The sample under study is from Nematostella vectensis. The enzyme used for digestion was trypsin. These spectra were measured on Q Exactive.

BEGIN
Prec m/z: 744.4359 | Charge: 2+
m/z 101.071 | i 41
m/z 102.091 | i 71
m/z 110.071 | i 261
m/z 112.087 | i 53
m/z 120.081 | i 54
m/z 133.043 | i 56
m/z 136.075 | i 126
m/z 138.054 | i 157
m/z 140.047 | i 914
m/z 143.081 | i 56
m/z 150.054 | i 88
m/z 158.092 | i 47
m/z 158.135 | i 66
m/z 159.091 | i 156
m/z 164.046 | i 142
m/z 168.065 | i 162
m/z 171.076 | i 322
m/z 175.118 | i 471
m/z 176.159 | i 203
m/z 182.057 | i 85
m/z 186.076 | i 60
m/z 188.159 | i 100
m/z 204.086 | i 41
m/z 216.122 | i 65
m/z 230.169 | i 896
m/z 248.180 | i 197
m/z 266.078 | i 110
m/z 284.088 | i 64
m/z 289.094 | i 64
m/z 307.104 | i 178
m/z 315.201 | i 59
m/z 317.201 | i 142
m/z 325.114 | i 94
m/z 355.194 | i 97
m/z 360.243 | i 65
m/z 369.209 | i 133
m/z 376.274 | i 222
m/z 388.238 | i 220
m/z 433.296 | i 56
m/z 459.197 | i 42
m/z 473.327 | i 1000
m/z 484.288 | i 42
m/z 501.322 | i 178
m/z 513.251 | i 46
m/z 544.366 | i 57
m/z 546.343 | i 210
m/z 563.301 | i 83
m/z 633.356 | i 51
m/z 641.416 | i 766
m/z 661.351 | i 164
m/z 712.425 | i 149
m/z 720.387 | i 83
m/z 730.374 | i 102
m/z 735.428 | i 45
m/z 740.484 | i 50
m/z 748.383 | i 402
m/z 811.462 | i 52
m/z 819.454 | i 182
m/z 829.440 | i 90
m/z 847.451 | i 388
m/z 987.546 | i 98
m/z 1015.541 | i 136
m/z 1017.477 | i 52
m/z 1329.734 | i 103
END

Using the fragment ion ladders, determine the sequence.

A precursor at m/z 744.4359 with charge 2+ means a neutral mass of 1486.857 Da.

Beginning at water plus a proton (19.018), read the y ions from the C-terminus:
y1 376.274: +357.256 = K(+229.16)
y2 473.327: +97.053 = P
y3 544.366: +71.039 = A
y4 641.416: +97.050 = P
y5 740.484: +99.068 = V
y7 987.546: +247.062 = a gap (could be C(+57.02) + S, in either order)
Between the last y ion and the whole peptide (MH+): 500.32 = a stretch that the mass alone does not identify

b series, read from the N-terminus, beginning at a proton (1.007):
b1 317.201: +316.194 = S with the terminal +229.16
b2 388.238: +71.037 = A
b3 501.322: +113.084 = L/I
b4 661.351: +160.029 = C(+57.02)
b5 748.383: +87.032 = S
b6 847.451: +99.068 = V
b8 1015.541: +168.090 = a gap (could be A + P, in either order)
From the final b ion to the whole peptide (MH+ minus water): 454.31 = a gap (could be K(+229.16) + P, in either order)

Match: (tmt)-SALC(cam)SVPAPK(tmt), calculated mass 1486.858 Da. These steps cannot tell L from I.

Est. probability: 99%
Peak annotations:
| m/z | ion |
|---|---|
| 133.043 | imm C(cam) |
| 230.169 | whole tag |
| 317.201 | b(1) |
| 355.194 | int SVPA |
| 360.243 | a(2) |
| 376.274 | y(1) |
| 388.238 | b(2) |
| 473.327 | y(2) |
| 501.322 | b(3) |
| 544.366 | y(3) |
| 633.356 | a(4) |
| 641.416 | y(4) |
| 661.351 | b(4) |
| 720.387 | a(5) |
| 730.374 | b(5)-H2O |
| 735.428 | p-H2O^2 |
| 740.484 | y(5) |
| 748.383 | b(5) |
| 819.454 | a(6) |
| 829.440 | b(6)-H2O |
| 847.451 | b(6) |
| 987.546 | y(7) |
| 1015.541 | b(8) |